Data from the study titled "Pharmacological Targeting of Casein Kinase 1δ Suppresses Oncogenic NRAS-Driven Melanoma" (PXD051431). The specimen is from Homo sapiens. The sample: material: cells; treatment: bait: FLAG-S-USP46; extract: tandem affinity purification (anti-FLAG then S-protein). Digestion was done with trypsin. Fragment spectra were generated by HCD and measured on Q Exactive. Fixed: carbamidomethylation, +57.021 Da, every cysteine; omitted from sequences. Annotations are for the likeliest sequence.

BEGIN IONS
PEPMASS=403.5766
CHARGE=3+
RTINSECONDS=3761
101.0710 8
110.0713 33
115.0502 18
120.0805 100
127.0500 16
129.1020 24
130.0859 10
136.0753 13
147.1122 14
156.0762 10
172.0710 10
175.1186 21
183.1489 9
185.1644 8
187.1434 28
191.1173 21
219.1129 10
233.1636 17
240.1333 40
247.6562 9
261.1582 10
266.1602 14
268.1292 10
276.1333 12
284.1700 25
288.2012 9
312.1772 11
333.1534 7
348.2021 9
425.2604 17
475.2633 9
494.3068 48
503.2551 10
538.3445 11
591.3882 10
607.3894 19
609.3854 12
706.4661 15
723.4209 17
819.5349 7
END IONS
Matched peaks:
imm. F	120.08
y4	494.31
imm. H	110.07
y2	284.17
y1-18	129.10
int(AF-28)	191.12
y5	607.39
b2	115.05
int(FL-28)	233.16
y6	706.47
y2-18	266.16
y1	147.11
int(GAF)	276.13
b3	172.07
int(FL)	261.16
y1-17	130.09
b6	503.26
int(AF)	219.11
a6	475.26
int(PLH)	348.20
y4(2+)	247.66
y7	819.53
int(GGAF)	333.15
Peptide: GGGAFLVLPLHK (99%)
Elemental formula: C58H93N15O13
Theoretical neutral mass: 1207.7077 Da
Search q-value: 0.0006
Protein match: Coronin-1C (CORO1C, Q9ULV4)
Protein's organism: Homo sapiens
Observed mass: 1207.708 Da
Residues whose order the peaks leave open: A4-F5, P9-L10